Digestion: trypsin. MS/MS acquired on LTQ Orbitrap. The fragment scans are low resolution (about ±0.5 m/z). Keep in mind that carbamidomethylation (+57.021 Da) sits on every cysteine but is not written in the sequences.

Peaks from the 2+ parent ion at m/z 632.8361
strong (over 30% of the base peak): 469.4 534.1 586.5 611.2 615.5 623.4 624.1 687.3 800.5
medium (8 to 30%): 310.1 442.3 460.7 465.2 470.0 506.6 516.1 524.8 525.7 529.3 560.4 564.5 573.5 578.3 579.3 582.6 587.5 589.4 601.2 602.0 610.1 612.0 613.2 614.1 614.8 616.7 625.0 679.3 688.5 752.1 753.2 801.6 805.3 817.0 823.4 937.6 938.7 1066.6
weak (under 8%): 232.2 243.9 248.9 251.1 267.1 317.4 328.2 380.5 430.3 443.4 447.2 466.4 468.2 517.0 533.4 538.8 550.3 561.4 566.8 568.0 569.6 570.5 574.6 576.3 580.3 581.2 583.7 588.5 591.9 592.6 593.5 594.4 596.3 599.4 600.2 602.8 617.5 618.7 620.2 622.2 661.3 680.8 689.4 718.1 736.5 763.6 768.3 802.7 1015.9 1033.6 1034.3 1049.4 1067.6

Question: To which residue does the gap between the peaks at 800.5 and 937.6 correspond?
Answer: Spacing 137.1 -> histidine (H), residue mass 137.1.

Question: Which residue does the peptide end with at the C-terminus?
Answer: Arginine, written R.

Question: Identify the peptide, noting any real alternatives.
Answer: TPEHLTGSPIGR, 99%

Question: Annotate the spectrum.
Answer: 232.2 = y2+, 442.3 = y4+, 529.3 = y5+, 586.5 = y6+, 687.3 = y7+, 800.5 = y8+, 937.6 = y9+, 469.4 = y9++, 1066.6 = y10+, 534.1 = y10++, 582.6 = y11++, 328.2 = b3+, 465.2 = b4+, 578.3 = b5+, 679.3 = b6+, 736.5 = b7+, 823.4 = b8+, 1033.6 = b10+, 310.1 = b3-H2O+, 447.2 = b4-H2O+, 560.4 = b5-H2O+, 661.3 = b6-H2O+, 550.3 = a5+, 624.1 = precursor-H2O++, 443.4 = y4+ M+1, 466.4 = b4+ M+1, 579.3 = b5+ M+1, 688.5 = y7+ M+1, 801.6 = y8+ M+1, 1067.6 = y10+ M+1

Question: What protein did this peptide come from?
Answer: Elongation factor 1-gamma (LEL_04206, A0A162K5Z4, Akanthomyces lecanii), residues 41 to 52.

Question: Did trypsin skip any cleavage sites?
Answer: It has none.

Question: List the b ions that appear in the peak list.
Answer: b3, b4, b5, b6, b7, b8 and b10.

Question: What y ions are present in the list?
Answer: y2, y4, y5, y6, y7, y8, y9, y10 and y11.